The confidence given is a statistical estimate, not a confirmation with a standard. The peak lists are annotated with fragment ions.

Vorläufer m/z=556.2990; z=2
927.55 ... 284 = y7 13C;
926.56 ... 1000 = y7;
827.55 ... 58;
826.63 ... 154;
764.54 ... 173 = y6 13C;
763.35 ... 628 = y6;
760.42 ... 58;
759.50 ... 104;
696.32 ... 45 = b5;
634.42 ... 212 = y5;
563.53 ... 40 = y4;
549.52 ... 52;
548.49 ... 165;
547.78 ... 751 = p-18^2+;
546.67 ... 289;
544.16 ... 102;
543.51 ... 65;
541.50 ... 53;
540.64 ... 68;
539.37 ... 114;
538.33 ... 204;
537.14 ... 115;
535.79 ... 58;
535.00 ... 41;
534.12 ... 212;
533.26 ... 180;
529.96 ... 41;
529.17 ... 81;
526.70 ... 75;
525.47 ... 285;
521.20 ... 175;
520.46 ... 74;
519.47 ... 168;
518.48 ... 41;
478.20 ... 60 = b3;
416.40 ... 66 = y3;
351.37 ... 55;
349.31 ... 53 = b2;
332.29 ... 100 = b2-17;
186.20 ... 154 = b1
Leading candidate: (+57.02)-KYEAFLQR
Confidence: moderate
Also possible: K(+57.02)YEAFLQR [very low]
Neutral mass: 1110.583 Da

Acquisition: The sample under study is from Mus musculus. The protease here was trypsin. Note that the data were acquired on LTQ Orbitrap Discovery with CID fragmentation. The fragment scans are low resolution (about ±0.5 m/z).